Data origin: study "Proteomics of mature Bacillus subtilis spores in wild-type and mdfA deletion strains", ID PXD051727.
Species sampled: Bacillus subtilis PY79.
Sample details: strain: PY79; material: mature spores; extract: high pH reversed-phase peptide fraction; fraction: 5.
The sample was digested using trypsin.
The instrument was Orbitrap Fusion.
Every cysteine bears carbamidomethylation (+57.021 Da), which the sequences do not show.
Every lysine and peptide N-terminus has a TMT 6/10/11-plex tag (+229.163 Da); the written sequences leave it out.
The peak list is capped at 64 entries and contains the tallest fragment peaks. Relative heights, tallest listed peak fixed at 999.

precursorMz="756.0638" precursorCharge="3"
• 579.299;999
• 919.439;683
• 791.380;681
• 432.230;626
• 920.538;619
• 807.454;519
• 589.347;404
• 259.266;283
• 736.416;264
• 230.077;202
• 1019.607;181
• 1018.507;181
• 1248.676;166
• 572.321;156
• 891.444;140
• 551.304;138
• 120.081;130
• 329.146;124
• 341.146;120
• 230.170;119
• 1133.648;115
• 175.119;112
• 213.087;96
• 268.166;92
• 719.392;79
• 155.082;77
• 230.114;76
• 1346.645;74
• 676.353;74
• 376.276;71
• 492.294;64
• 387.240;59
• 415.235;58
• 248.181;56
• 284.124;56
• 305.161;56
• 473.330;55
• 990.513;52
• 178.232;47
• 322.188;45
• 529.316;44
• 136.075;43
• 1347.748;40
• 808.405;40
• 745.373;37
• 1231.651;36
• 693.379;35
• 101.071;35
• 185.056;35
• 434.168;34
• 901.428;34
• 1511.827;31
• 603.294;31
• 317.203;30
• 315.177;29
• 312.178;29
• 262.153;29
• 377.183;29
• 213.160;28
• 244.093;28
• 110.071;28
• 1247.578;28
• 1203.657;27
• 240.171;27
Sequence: SDFPN(+0.98)QVN(+0.98)NVLAFPGIFR
Chance of being right: 0.90
Alternatives: SDFPN(+0.98)QVNN(+0.98)VLAFPGIFR 0.10
Modifications: deamidation on N5 and deamidation on N8
Elemental formula: C102[13C]4H157N24[15N]O30
Precursor error: +2.8 ppm
Explained intensity: 86%
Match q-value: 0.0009
Measured neutral mass: 2265.170 Da
Peak labels (top candidate):
• 579.299;999 <b3>
• 919.439;683 <b6>
• 791.380;681 <b5>
• 432.230;626 <b2>
• 920.538;619 <y8>
• 807.454;519 <y7>
• 589.347;404 <y5>
• 259.266;283 <?>
• 736.416;264 <y6>
• 230.077;202 <internal-N(+0.98)N>
• 1019.607;181 <y9>
• 1018.507;181 <b7>
• 1248.676;166 <y11>
• 572.321;156 <y5-17>
• 891.444;140 <a6>
• 551.304;138 <a3>
• 120.081;130 <immonium F>
• 329.146;124 <internal-VN(+0.98)N>
• 341.146;120 <internal-PN(+0.98)Q>
• 230.170;119 <tag ion>
• 1133.648;115 <y10>
• 175.119;112 <y1>
• 213.087;96 <internal-PN(+0.98)>
• 268.166;92 <internal-PGI>
• 719.392;79 <y6-17>
• 155.082;77 <internal-PG>
• 230.114;76 <?>
• 1346.645;74 <b10>
• 676.353;74 <b4>
• 376.276;71 <?>
• 492.294;64 <y4>
• 387.240;59 <?>
• 415.235;58 <internal-FPGI>
• 248.181;56 <?>
• 284.124;56 <?>
• 305.161;56 <y2-17>
• 473.330;55 <?>
• 990.513;52 <a7>
• 178.232;47 <?>
• 322.188;45 <y2>
• 529.316;44 <?>
• 136.075;43 <?>
• 1347.748;40 <y12>
• 808.405;40 <?>
• 745.373;37 <?>
• 1231.651;36 <y11-17>
• 693.379;35 <?>
• 101.071;35 <immonium Q>
• 185.056;35 <?>
• 434.168;34 <?>
• 901.428;34 <b6-18>
• 1511.827;31 <?>
• 603.294;31 <?>
• 317.203;30 <b1>
• 315.177;29 <?>
• 312.178;29 <?>
• 262.153;29 <?>
• 377.183;29 <?>
• 213.160;28 <internal-VL>
• 244.093;28 <internal-N(+0.98)Q>
• 110.071;28 <?>
• 1247.578;28 <b9>
• 1203.657;27 <?>
• 240.171;27 <?>